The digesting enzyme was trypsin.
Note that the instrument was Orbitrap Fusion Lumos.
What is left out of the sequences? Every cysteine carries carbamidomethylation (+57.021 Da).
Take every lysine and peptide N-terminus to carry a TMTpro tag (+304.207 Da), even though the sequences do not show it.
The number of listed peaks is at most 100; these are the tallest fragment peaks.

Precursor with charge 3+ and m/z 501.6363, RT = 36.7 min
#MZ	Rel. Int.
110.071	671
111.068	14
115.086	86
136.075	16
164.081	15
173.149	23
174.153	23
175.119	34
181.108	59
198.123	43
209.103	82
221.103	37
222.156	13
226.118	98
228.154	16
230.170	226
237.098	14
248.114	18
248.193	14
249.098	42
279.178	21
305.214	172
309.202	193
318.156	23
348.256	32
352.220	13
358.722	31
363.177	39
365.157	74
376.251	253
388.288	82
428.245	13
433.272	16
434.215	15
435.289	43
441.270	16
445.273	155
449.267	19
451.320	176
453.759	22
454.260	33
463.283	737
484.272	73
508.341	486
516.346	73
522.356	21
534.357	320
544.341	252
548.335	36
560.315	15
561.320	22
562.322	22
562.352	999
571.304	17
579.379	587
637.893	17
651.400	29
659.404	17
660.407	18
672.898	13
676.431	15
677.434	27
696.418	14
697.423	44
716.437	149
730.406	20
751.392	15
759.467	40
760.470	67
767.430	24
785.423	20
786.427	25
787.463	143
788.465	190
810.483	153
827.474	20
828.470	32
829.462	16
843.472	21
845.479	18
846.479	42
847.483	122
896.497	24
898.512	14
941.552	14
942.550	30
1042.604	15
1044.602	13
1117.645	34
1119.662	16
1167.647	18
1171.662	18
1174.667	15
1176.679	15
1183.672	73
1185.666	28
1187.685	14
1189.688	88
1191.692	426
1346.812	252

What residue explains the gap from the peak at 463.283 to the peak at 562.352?
A gap of 99.069 fits valine (V), residue mass 99.068.

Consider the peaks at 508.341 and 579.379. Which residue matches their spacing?
With a residue mass of 71.037, alanine (A) matches the gap of 71.038.

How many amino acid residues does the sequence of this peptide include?
Length: 9 residues.

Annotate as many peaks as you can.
{"451.320": "y1", "508.341": "y2", "579.379": "y3", "716.437": "y4", "358.722": "y4++", "941.552": "y6", "376.251": "b1", "463.283": "b2", "562.352": "b3", "659.404": "b4", "787.463": "b5", "827.474": "y5-NH3", "445.273": "b2-H2O", "544.341": "b3-H2O", "453.759": "b6-H2O++", "348.256": "a1", "435.289": "a2", "534.357": "a3", "759.467": "a5", "181.108": "int. HA-CO", "198.123": "int. PQ-CO", "209.103": "int. HA", "226.118": "int. PQ", "363.177": "int. PQH", "434.215": "int. PQHA", "110.071": "Imm-H", "305.214": "intact tag"}

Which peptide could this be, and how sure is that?
ASVPQHAGK, 99%

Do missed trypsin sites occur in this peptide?
Missed cleavages: none.

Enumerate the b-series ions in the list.
b1, b2, b3, b4 and b5.